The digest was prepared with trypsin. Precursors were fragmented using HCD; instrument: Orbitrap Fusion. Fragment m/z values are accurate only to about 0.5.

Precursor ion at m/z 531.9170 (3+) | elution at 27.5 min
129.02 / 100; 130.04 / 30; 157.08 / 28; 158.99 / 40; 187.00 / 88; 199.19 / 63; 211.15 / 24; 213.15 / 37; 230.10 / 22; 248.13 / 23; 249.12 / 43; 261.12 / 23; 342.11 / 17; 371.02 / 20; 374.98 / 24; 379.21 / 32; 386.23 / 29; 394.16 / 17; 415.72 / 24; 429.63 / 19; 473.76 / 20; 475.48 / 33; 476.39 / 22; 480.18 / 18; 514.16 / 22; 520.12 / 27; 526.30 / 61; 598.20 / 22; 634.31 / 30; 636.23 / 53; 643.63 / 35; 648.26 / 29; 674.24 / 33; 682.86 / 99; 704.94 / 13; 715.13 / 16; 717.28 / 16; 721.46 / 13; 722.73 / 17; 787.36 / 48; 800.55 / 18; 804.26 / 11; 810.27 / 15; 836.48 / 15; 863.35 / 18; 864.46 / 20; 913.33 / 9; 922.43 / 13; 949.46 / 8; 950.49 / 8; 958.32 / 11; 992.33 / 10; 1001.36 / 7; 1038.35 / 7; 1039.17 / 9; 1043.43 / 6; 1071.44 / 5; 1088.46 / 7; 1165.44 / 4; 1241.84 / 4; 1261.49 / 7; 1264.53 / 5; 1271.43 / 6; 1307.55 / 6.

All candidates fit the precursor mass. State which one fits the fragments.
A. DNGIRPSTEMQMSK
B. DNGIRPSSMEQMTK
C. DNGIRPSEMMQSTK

Answer: B (DNGIRPSSMEQMTK).

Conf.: almost certain, 99%
Assignments: 129.02 (y1-H2O); 230.10 (b2 or y2-H2O); 248.13 (y2); 371.02 (b7^2+); 379.21 (y3); 480.18 (b9^2+); 520.12 (y9^2+); 526.30 (precursor-H2O^3+); 598.20 (y10^2+); 636.23 (y5); 674.24 (b12^2+); 682.86 (y12^2+); 958.32 (b9); 1038.35 (y9); 1307.55 (y11)